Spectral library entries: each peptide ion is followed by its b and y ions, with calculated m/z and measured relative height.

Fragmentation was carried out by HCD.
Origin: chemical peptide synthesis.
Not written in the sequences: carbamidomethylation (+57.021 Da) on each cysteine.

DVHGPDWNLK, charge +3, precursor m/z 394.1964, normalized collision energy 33
147.113/0.929 y1
205.095/0.071 b4++
215.103/0.051 b2
260.197/0.867 y2
352.162/1.000 b3
374.240/0.939 y3
409.183/0.765 b4
483.743/0.173 y8++
506.236/0.133 b5
560.319/0.653 y4
621.263/0.684 b6
675.346/0.316 y5
772.399/0.061 y6
807.342/0.051 b7
829.420/0.214 y7
921.385/0.041 b8

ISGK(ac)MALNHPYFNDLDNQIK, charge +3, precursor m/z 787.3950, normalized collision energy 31
147.113/0.230 y1
201.123/0.330 b2
258.145/0.030 b3
260.197/0.160 y2
388.255/0.050 y3
428.250/0.140 b4
502.298/0.330 y4
617.325/0.180 y5
630.328/0.080 b6
683.836/0.180 y11++
730.409/0.240 y6
752.365/0.150 y12++
809.386/0.100 y13++
845.436/0.120 y7
865.928/0.140 y14++
901.447/0.430 y15++
959.479/0.200 y8
966.967/0.640 y16++
1052.020/0.080 y17++
1080.531/0.390 y18++
1106.548/0.270 y9
1124.047/0.510 y19++
1269.611/0.160 y10
1366.664/1.000 y11
1503.723/0.060 y12
1617.766/0.070 y13

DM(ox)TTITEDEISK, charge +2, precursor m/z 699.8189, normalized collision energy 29
147.113/0.070 y1
234.145/0.220 y2
263.070/0.590 b2
347.229/0.090 y3
364.117/0.140 b3
465.165/0.070 b4
476.271/0.100 y4
591.298/0.130 y5
720.341/0.190 y6
821.389/1.000 y7
934.473/0.580 y8
1035.520/0.500 y9
1136.568/0.680 y10